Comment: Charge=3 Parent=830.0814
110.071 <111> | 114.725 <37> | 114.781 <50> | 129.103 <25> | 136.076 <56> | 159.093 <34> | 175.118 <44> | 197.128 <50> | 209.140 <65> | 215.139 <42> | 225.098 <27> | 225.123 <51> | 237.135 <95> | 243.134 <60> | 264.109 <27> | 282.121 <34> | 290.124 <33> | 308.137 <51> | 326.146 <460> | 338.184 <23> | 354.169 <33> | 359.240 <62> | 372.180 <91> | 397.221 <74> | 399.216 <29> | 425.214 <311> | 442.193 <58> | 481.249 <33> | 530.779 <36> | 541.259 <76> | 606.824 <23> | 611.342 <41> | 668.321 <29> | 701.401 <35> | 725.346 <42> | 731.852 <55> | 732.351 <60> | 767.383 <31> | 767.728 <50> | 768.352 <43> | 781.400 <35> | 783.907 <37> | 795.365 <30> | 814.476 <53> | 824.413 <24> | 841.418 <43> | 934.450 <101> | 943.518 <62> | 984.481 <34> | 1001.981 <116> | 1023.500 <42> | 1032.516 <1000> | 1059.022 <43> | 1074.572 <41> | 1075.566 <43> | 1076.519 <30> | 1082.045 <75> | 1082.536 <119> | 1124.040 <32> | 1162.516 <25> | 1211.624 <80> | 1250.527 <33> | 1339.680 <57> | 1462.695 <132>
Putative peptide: STHVPVGEDQVQHMELVQDLAR 0.99
Modified residues: none
Chemical formula: C105H170N32O36S
Theoretical neutral mass: 2487.2176 Da
Precursor mass error: +1.9 ppm
Matched intensity: 66%
Cleavages seen: 14 of 21
Species: Mus musculus
Neutral mass: 2487.222 Da
Residues the ladder does not order: S1-T2, P5-V6, G7-E8, Q10-V11, V17-D19, L20-A21
Peaks accounted for:
immonium H	110.07
y1	175.12
VP internal	197.13
HV-CO internal	209.14
EL-CO internal	215.14
EL-H2O internal	225.12
HV internal	237.14
EL internal	243.13
b3-H2O	308.14
b3	326.15
THV internal	338.18
y3	359.24
a4	397.22
b4	425.21
y6	701.40
y20 3+	767.38
y13 2+	783.91
y7	814.48
parent-NH3 3+	824.41
y14 2+	841.42
y16 2+	934.45
y8	943.52
y18-H2O 2+	1023.50
y18 2+	1032.52
y9	1074.57
y9 isotope	1075.57
y19 2+	1082.05
y10	1211.62
y11	1339.68

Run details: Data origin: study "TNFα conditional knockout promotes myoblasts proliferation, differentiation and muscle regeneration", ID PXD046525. The sample was sourced from Mus musculus. Cleaved with trypsin. Fragmentation was carried out by HCD, with Orbitrap Exploris 480 as the instrument.